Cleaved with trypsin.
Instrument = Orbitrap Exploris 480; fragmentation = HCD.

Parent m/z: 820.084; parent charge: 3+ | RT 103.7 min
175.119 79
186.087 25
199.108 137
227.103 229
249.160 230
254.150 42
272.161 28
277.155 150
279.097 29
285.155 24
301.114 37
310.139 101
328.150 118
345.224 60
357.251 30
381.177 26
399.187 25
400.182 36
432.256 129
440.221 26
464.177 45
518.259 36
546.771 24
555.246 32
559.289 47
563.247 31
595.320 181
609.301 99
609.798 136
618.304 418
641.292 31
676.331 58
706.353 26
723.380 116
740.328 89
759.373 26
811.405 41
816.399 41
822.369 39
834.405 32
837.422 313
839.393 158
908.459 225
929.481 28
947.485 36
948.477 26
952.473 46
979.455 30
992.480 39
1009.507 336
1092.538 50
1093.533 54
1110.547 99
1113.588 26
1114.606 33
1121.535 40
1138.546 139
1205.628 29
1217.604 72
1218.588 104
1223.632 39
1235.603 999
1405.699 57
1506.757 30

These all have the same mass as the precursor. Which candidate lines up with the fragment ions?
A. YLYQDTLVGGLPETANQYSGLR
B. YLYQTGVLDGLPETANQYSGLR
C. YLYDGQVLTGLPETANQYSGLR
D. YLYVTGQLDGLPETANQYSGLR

Candidate C.

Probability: 99%
Ions assigned: 175.119 y1, 186.087 int. GQ, 199.108 int. PE-CO, 227.103 int. PE, 249.160 a2, 254.150 int. LTG-H2O, 272.161 int. LTG, 277.155 b2, 279.097 int. YD, 285.155 int. GQV, 301.114 int. DGQ, 310.139 int. PET-H2O, 328.150 int. PET, 345.224 y3, 399.187 int. PETA, 400.182 int. DGQV, 432.256 y4, 440.221 b3, 464.177 int. YDGQ, 555.246 b4, 595.320 y5, 609.301 y11-H2O^2+, 609.798 y11-NH3^2+, 618.304 y11^2+, 641.292 int. PETANQ, 706.353 y6-NH3, 723.380 y6, 740.328 b6, 811.405 a7, 822.369 b7-NH3, 837.422 y7, 839.393 b7, 908.459 y8, 952.473 b8, 992.480 y9-NH3, 1009.507 y9, 1092.538 b10-H2O, 1093.533 b10-H2O M+1, 1110.547 b10, 1138.546 y10, 1205.628 b11-H2O, 1223.632 b11, 1235.603 y11, 1405.699 y13, 1506.757 y14